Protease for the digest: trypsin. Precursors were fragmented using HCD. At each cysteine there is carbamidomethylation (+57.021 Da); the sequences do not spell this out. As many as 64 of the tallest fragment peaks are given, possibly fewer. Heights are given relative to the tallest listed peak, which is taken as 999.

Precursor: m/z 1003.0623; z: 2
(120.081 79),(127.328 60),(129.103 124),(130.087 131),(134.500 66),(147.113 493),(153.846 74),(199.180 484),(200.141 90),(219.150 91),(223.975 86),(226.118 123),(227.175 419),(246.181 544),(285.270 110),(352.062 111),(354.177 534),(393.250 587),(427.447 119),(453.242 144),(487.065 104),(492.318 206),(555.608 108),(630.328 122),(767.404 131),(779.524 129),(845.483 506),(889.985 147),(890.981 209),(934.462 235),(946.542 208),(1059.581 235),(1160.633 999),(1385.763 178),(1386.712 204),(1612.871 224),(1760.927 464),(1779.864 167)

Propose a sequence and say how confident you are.
  ILPSYRDTITPQQVFVK - 99%

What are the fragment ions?
imm F at 120.08 | y1-H2O+ at 129.10 | y1-NH3+ at 130.09 | y1+ at 147.11 | a2+ at 199.18 | int(PQ) at 226.12 | b2+ at 227.18 | y2+ at 246.18 | int(PQQ) at 354.18 | y3+ at 393.25 | y4+ at 492.32 | y7+ at 845.48 | y15++ at 889.99 | y8+ at 946.54 | b9+ at 1059.58 | b10+ at 1160.63 | b14+ at 1612.87 | y15-H2O+ at 1760.93

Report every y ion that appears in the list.
y1, y2, y3, y4, y7, y8 and y15.

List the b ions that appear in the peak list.
b2, b9, b10 and b14.